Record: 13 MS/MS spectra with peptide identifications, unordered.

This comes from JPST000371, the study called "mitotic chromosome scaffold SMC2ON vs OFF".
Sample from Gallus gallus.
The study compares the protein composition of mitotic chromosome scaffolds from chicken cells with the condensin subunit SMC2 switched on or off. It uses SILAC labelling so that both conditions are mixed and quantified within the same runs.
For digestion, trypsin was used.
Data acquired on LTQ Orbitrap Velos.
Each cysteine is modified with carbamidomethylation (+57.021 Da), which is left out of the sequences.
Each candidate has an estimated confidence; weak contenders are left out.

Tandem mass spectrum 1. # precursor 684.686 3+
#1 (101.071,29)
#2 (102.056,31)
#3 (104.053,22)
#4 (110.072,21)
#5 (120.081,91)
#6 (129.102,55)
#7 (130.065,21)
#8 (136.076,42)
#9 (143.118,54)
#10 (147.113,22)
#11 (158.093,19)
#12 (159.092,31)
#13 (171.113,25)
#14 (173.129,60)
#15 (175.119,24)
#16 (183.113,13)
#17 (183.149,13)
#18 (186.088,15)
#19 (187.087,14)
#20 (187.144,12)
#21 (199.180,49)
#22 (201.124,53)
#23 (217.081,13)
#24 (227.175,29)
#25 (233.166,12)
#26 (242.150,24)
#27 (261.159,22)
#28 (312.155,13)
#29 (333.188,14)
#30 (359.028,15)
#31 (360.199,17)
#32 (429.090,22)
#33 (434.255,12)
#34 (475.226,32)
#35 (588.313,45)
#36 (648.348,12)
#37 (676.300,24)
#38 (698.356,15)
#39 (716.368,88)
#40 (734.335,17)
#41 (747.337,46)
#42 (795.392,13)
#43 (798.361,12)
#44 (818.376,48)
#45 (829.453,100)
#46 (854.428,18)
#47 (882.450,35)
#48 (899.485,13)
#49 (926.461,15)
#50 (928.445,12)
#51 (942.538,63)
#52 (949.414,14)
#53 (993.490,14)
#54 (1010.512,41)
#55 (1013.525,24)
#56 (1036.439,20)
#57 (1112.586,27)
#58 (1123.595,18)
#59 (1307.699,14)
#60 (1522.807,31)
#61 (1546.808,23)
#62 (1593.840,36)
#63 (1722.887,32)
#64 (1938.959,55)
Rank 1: LSEEASQALIQAYVDMRK (prob. 99%)
Interpreted peaks:
101.07 imm. Q
102.06 imm. E
104.05 imm. M
129.10 y(1)-H2O
136.08 imm. Y
147.11 y(1)
173.13 a(2)
183.11 b(2)-H2O
201.12 b(2)
312.16 b(3)-H2O
434.26 y(3)
648.35 y(5)
798.36 b(8)-H2O
882.45 y(7)
926.46 y(16)++
993.49 y(8)-NH3
1010.51 y(8)
1123.60 y(9)
1522.81 y(13)
1593.84 y(14)
1722.89 y(15)
1938.96 y(17)

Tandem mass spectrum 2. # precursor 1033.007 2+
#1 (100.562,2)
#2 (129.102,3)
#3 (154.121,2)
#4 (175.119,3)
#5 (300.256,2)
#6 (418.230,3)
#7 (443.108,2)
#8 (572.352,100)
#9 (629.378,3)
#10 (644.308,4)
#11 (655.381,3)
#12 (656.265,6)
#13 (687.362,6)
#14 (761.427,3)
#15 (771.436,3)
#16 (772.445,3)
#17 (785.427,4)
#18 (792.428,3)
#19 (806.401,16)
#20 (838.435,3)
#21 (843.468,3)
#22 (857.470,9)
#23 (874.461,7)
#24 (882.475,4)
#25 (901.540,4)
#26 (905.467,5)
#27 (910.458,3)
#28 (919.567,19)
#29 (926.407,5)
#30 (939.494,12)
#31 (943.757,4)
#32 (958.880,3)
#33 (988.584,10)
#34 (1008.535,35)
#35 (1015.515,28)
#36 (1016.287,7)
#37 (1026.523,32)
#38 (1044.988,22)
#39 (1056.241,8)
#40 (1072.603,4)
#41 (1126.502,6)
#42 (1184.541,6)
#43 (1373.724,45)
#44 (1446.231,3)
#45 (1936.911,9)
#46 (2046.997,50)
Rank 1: SGTGSGGSTPHISGPGPGRPSSK (prob. 90%)
Interpreted peaks:
129.10 y(1)-H2O
418.23 y(4)
687.36 y(14)++
785.43 y(8)
838.44 y(18)++
882.48 y(9)
910.46 y(20)++
926.41 b(11)
939.49 y(10)
1008.54 y(11)-H2O
1026.52 y(11)
1126.50 b(13)
1373.72 y(14)

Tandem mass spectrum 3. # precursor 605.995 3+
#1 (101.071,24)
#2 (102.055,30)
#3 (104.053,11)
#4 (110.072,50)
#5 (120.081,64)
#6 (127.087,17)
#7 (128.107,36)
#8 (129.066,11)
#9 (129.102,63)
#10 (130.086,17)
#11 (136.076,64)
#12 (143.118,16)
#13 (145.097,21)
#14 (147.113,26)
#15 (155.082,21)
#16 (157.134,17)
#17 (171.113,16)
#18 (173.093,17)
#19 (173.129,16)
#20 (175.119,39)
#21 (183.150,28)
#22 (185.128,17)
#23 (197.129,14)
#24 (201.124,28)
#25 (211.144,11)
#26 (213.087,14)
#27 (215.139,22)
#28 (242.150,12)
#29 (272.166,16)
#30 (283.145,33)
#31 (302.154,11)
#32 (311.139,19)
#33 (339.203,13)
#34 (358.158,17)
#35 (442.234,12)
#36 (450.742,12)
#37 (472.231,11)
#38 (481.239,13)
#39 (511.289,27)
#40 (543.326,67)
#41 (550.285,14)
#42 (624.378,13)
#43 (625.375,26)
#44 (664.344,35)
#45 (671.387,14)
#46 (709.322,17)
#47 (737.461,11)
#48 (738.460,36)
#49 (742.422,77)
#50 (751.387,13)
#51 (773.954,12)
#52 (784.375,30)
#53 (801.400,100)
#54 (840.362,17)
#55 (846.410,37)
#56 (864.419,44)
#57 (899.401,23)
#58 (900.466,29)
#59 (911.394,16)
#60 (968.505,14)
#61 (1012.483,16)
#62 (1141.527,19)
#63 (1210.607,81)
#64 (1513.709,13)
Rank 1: EQLEHLNPIAQPLASR (prob. 90%)
Interpreted peaks:
101.07 imm. Q
102.06 a(1)
110.07 imm. H
175.12 y(1)
272.17 y(5)++
339.20 internal-QPL
472.23 b(8)-H2O++
481.24 b(8)++
543.33 y(5)
671.39 y(6)
742.42 y(7)
846.41 b(7)-H2O
864.42 b(7)

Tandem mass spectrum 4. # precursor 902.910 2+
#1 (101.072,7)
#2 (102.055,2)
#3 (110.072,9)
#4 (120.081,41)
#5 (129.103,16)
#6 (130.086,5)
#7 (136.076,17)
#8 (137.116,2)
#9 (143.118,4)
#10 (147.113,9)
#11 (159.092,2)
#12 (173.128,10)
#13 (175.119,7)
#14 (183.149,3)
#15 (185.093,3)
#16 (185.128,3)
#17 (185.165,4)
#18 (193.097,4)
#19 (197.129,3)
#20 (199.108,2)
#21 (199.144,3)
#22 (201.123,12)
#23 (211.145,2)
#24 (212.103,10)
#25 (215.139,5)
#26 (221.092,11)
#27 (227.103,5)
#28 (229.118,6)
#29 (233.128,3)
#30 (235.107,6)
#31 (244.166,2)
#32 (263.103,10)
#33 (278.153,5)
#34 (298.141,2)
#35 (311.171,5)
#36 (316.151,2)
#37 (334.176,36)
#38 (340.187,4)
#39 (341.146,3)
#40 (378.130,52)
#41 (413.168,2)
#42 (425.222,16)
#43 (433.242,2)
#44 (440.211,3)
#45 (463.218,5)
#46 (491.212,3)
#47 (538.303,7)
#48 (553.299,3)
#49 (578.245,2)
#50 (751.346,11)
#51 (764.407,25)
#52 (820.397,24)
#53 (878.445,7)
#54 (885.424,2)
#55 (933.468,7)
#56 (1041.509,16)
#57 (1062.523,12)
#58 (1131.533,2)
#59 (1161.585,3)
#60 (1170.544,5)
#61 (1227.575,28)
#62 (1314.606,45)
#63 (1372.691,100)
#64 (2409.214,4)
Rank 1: FDDLSGEYNPEIFMK (prob. 99%)
Interpreted peaks:
102.06 imm. E
120.08 imm. F
129.10 y(1)-H2O
130.09 y(1)-NH3
136.08 imm. Y
147.11 y(1)
173.13 internal-LS-CO
199.11 internal-PE-CO
201.12 internal-LS
212.10 internal-NP
227.10 internal-PE
229.12 internal-DL
235.11 a(2)
263.10 b(2)
278.15 y(2)
298.14 internal-DLS-H2O
316.15 internal-DLS
340.19 internal-PEI
341.15 internal-NPE
378.13 b(3)
425.22 y(3)
463.22 a(4)
491.21 b(4)
538.30 y(4)
578.25 b(5)
764.41 y(6)
878.45 y(7)
1041.51 y(8)
1170.54 y(9)
1227.58 y(10)
1314.61 y(11)

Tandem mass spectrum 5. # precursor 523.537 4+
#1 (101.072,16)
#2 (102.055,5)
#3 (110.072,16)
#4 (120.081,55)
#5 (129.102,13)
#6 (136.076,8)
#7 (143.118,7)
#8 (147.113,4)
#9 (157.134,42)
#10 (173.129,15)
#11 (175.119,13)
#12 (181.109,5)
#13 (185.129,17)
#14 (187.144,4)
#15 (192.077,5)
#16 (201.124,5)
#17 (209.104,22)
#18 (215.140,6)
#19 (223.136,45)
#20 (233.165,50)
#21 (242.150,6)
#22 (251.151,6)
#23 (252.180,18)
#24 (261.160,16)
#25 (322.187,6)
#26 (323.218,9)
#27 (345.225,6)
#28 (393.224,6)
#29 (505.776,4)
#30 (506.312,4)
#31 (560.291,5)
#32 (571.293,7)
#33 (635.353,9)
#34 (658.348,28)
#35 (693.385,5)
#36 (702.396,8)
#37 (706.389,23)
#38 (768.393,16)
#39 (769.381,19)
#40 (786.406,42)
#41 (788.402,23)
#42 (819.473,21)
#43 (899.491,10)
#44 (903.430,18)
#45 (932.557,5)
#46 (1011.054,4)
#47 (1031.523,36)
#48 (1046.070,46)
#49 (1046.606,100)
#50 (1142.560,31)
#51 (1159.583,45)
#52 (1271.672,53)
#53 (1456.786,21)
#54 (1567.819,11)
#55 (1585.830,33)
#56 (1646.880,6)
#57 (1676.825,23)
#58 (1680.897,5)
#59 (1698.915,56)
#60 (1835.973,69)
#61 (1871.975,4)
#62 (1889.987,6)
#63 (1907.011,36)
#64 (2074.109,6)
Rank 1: AIAHLEALLQKDVEDNRR (prob. 99%)
Interpreted peaks:
101.07 imm. Q
102.06 imm. E
110.07 imm. H
157.13 a(2)
175.12 y(1)
181.11 internal-AH-CO
185.13 b(2)
209.10 internal-AH
223.14 y(3)++
242.15 internal-LQ
251.15 internal-HL
322.19 internal-IAH
393.22 b(4)
505.78 y(17)++++
506.31 b(5)
560.29 y(4)
571.29 y(9)-H2O++
635.35 b(6)
693.39 y(11)++
706.39 b(7)
788.40 y(6)
819.47 b(8)
903.43 y(7)
932.56 b(9)
1031.52 y(8)
1046.07 prec++
1142.56 y(9)-NH3
1159.58 y(9)
1456.79 y(12)
1567.82 y(13)-H2O
1585.83 y(13)
1646.88 b(15)
1680.90 y(14)-H2O
1698.92 y(14)
1835.97 y(15)
1889.99 y(16)-NH3
1907.01 y(16)

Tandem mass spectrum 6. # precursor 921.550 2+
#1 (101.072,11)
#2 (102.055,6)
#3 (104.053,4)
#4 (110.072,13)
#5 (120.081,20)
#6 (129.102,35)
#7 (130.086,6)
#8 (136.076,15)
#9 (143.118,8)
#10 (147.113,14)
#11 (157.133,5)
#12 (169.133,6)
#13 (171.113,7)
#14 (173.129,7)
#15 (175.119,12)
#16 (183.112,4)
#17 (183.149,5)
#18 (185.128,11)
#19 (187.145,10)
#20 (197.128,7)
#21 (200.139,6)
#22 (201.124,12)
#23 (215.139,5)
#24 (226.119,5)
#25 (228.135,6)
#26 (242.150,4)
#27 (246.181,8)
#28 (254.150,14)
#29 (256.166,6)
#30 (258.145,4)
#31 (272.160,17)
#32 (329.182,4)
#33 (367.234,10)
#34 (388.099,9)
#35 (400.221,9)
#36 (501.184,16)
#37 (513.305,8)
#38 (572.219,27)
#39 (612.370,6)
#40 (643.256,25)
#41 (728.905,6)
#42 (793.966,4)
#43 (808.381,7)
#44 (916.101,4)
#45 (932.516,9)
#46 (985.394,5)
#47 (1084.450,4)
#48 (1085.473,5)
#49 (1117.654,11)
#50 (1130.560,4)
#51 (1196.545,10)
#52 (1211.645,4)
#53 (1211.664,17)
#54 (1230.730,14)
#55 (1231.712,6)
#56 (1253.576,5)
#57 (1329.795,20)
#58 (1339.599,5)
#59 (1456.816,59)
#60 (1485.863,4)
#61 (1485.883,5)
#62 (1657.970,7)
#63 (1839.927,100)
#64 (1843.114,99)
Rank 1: IAATGVVLDLDKSITVVK (prob. 90%)
Interpreted peaks:
129.10 y(1)-H2O
130.09 y(1)-NH3
147.11 y(1)
157.13 a(2)
185.13 b(2)
246.18 y(2)
256.17 b(3)
513.31 b(6)
612.37 b(7)
793.97 y(15)++
1117.65 y(10)
1230.73 y(11)
1329.80 y(12)
1485.88 y(14)
1657.97 y(16)

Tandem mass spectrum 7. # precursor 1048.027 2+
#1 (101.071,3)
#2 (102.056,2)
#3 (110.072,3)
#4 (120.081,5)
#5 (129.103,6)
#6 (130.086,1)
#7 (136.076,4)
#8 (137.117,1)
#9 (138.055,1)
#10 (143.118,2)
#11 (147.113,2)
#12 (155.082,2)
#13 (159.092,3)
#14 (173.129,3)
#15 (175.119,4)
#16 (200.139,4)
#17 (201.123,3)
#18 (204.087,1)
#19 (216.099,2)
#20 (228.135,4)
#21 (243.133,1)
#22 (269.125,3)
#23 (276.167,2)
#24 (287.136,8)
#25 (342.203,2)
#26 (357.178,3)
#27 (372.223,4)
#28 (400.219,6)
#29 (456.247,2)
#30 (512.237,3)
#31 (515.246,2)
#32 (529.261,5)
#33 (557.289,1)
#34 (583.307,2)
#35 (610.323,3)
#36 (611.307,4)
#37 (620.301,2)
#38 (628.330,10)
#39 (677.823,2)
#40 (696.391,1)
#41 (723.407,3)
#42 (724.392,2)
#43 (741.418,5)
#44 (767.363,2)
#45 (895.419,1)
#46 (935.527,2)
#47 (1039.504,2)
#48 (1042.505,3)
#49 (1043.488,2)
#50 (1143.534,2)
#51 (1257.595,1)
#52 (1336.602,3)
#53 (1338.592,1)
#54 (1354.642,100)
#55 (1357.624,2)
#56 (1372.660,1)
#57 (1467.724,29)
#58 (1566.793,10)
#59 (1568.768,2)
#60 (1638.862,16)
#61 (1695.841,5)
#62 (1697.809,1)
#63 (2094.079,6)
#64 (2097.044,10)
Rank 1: ATNIEVLPNTFQFTNETR (prob. 99%)
Interpreted peaks:
101.07 imm. Q
102.06 imm. E
120.08 imm. F
155.08 b(2)-H2O
175.12 y(1)
200.14 internal-NI-CO
216.10 internal-TN
228.14 internal-NI
243.13 internal-IE
269.13 b(3)-H2O
276.17 y(2)
287.14 b(3)
342.20 internal-IEV
357.18 internal-NIE
372.22 a(4)
400.22 b(4)
456.25 internal-NIEV
512.24 b(5)-NH3
529.26 b(5)
610.32 b(6)-H2O
611.31 b(6)-NH3
620.30 y(5)
628.33 b(6)
677.82 y(11)++
723.41 b(7)-H2O
724.39 b(7)-NH3
741.42 b(7)
767.36 y(6)
895.42 y(7)
1039.50 prec-NH3++
1042.51 y(8)
1143.53 y(9)
1257.60 y(10)
1354.64 y(11)
1467.72 y(12)
1566.79 y(13)
1695.84 y(14)

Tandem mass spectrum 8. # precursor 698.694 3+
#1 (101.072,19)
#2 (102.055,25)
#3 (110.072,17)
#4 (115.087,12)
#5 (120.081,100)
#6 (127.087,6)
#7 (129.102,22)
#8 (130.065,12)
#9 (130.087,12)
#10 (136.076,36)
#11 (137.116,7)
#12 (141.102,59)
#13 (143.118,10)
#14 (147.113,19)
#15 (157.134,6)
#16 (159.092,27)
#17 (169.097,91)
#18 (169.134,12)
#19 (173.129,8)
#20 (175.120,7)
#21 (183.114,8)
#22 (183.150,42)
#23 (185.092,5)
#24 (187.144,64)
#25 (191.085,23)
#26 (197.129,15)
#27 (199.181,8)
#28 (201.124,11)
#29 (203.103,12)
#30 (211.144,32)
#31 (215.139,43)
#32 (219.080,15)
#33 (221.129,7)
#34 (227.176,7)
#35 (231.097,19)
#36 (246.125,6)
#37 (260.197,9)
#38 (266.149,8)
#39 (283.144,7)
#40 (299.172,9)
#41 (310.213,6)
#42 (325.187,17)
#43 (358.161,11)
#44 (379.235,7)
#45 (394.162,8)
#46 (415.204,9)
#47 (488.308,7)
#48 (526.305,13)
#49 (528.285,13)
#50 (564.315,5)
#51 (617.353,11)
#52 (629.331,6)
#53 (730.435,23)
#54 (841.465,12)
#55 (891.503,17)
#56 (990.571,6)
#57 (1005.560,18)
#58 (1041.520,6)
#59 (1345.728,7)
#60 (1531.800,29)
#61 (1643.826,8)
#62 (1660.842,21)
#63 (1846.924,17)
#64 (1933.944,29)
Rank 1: M(ox)APVITEETTFQLEDIIK (prob. 99%)
Interpreted peaks:
101.07 imm. Q
102.06 imm. E
120.08 imm. F
129.10 y(1)-H2O
130.09 y(1)-NH3
147.11 y(1)
187.14 y(3)++
191.09 a(2)
219.08 b(2)
260.20 y(2)
310.21 internal-PVI
358.16 internal-LED
415.20 b(4)
488.31 y(4)
528.29 b(5)
617.35 y(5)
629.33 b(6)
730.44 y(6)
841.47 y(7)-NH3
1005.56 y(8)

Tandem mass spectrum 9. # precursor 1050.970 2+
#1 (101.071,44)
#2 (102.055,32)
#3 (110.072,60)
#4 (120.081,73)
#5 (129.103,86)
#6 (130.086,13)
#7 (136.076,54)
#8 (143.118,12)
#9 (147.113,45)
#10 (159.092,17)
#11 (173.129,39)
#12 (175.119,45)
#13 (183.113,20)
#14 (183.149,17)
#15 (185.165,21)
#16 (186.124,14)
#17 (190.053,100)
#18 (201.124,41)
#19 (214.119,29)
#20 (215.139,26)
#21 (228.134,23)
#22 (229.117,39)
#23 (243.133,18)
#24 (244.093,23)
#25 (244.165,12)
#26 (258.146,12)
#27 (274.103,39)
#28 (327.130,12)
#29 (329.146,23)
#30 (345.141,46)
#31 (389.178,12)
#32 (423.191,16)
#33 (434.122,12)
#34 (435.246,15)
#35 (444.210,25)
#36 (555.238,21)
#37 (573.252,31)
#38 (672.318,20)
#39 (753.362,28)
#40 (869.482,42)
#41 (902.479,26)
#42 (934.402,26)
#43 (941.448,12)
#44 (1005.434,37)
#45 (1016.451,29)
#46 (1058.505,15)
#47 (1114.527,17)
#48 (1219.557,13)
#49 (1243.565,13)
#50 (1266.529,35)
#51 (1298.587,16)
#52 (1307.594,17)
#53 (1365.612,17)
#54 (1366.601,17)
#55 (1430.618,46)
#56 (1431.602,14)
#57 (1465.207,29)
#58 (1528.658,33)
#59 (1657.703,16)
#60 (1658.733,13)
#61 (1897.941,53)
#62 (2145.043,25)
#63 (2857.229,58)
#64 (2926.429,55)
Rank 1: TDGAVEVYNFAANYYM(ox)EK (prob. 90%)
Interpreted peaks:
102.06 imm. E
120.08 imm. F
129.10 y(1)-H2O
130.09 y(1)-NH3
136.08 imm. Y
147.11 y(1)
228.13 internal-GAV
244.09 internal-DGA
258.15 y(2)-H2O
274.10 b(3)
327.13 b(4)-H2O
345.14 b(4)
423.19 y(3)
444.21 b(5)
555.24 b(6)-H2O
573.25 b(6)
672.32 b(7)
934.40 y(7)
1005.43 y(8)
1266.53 y(10)
1365.61 y(11)-CH4SO
1528.66 y(12)
1657.70 y(13)

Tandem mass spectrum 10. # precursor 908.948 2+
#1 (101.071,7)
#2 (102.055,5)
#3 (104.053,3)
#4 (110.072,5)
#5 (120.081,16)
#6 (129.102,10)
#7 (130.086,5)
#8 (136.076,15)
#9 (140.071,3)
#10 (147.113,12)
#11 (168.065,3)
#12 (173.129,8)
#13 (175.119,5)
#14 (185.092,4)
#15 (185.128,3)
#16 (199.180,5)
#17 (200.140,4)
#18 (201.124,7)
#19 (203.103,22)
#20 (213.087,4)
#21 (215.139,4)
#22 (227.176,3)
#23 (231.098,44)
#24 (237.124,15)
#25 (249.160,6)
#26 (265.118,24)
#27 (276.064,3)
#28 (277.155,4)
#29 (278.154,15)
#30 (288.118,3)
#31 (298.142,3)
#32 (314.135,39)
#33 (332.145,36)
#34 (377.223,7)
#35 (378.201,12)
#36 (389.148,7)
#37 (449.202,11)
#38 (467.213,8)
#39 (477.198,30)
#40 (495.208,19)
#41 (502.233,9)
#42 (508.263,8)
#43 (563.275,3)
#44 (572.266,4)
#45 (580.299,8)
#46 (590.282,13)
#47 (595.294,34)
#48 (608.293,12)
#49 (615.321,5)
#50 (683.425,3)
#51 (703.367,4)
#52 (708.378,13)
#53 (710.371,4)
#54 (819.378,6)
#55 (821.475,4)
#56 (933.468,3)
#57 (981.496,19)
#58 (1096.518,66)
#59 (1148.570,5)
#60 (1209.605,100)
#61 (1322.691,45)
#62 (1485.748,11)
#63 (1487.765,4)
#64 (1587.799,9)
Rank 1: TETYIIDCLISMVMK (prob. 99%)
Interpreted peaks:
102.06 imm. E
104.05 imm. M
129.10 y(1)-H2O
130.09 y(1)-NH3
136.08 imm. Y
147.11 y(1)
173.13 internal-IS-CO
199.18 internal-II-CO
201.12 internal-IS
203.10 a(2)
213.09 b(2)-H2O
227.18 internal-II
231.10 b(2)
237.12 internal-TY-CO
249.16 internal-YI-CO
265.12 internal-TY
276.06 internal-DC
277.16 internal-YI
278.15 y(2)
314.14 b(3)-H2O
332.15 b(3)
377.22 y(3)
378.20 internal-TYI
389.15 internal-IDC
467.21 a(4)
477.20 b(4)-H2O
495.21 b(4)
502.23 internal-IIDC
508.26 y(4)
580.30 a(5)
590.28 b(5)-H2O
595.29 y(5)
608.29 b(5)
703.37 b(6)-H2O
708.38 y(6)
981.50 y(8)
1096.52 y(9)
1209.61 y(10)
1322.69 y(11)
1485.75 y(12)

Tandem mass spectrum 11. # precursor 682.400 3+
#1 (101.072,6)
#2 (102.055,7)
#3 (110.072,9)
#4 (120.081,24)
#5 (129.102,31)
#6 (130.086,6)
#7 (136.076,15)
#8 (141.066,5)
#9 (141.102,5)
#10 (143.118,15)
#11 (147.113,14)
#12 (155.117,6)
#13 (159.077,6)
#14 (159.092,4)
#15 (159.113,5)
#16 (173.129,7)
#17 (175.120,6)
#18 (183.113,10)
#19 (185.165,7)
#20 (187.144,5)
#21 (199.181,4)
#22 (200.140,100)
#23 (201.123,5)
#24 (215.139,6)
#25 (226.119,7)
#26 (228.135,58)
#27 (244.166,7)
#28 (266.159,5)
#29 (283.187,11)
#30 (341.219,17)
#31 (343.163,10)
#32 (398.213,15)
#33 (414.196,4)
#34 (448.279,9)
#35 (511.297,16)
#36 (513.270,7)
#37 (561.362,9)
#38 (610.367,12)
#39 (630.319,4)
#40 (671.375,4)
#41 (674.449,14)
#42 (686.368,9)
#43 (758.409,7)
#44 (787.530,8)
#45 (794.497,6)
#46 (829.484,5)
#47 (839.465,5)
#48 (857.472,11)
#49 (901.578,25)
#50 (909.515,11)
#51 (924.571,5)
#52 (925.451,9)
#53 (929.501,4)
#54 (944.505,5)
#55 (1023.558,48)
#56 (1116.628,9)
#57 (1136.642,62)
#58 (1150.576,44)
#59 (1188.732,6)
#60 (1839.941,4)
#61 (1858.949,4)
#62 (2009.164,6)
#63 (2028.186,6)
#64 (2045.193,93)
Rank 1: SGIKEDKVSTVNLLLSTLK (prob. 90%)
Interpreted peaks:
102.06 imm. E
129.10 y(1)-H2O
130.09 y(1)-NH3
147.11 y(1)
448.28 y(4)
561.36 y(5)
630.32 b(6)
674.45 y(6)
686.37 b(13)++
758.41 b(7)
787.53 y(7)
829.48 a(8)
839.47 b(8)-H2O
857.47 b(8)
901.58 y(8)
944.51 b(9)
1188.73 y(11)
2045.19 prec

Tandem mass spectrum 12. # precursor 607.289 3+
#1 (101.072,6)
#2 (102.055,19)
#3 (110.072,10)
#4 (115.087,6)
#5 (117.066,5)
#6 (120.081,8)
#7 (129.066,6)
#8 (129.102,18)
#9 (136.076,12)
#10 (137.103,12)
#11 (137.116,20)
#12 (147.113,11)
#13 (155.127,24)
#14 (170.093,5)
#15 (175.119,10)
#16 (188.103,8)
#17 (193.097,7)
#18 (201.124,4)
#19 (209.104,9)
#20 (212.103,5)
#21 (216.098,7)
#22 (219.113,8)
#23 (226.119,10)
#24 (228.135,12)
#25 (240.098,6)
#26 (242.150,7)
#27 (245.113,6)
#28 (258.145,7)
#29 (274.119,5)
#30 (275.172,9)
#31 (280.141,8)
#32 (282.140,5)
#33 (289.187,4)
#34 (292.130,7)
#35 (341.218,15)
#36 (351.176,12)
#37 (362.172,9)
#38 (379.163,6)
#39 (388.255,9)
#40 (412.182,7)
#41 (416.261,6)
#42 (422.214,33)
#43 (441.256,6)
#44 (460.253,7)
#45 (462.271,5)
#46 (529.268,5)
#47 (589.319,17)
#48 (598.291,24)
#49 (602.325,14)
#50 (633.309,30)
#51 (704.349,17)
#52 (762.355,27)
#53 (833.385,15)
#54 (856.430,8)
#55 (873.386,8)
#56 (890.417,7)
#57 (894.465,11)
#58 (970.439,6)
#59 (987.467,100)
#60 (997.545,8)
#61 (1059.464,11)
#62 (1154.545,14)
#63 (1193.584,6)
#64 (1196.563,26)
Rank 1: AHAAAPGGAEPQCGELQR (prob. 99%)
Interpreted peaks:
101.07 imm. Q
102.06 imm. E
110.07 imm. H
129.07 internal-GA
175.12 y(1)
209.10 b(2)
212.10 internal-PGG
226.12 internal-PQ
242.15 internal-LQ
280.14 b(3)
351.18 b(4)
412.18 internal-PGGAE
416.26 y(3)
422.21 b(5)
602.33 y(5)
633.31 b(8)
704.35 b(9)
762.36 y(6)
833.39 b(10)
873.39 y(7)-NH3
890.42 y(7)
970.44 y(8)-NH3
987.47 y(8)

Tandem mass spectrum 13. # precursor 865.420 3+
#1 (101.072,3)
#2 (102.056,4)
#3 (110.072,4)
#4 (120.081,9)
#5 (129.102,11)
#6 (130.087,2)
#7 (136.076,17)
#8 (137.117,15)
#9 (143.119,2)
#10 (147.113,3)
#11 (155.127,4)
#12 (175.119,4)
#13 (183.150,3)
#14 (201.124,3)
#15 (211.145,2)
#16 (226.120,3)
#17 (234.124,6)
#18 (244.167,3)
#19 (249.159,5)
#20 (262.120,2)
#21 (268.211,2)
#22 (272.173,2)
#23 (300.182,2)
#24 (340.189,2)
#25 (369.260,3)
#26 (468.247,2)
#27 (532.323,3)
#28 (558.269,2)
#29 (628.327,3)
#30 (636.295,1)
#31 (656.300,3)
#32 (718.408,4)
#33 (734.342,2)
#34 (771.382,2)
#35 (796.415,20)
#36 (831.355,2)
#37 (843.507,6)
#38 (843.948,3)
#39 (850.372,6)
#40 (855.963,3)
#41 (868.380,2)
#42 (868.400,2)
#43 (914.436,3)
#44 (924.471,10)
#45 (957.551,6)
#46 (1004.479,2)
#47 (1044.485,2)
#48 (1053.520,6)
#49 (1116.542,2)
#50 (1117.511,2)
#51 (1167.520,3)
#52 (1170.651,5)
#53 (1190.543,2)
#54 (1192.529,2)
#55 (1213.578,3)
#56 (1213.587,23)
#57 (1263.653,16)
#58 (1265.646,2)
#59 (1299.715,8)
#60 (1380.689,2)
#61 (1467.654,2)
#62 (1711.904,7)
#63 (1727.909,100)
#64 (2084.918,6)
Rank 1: MHAGQLMTVSSSTPLEGAPAPQMPR (prob. 90%)
Interpreted peaks:
101.07 imm. Q
102.06 imm. E
110.07 imm. H
175.12 y(1)
272.17 y(2)
628.33 y(5)
771.38 b(15)++
796.42 y(7)
924.47 y(9)
1053.52 y(10)
1263.65 y(12)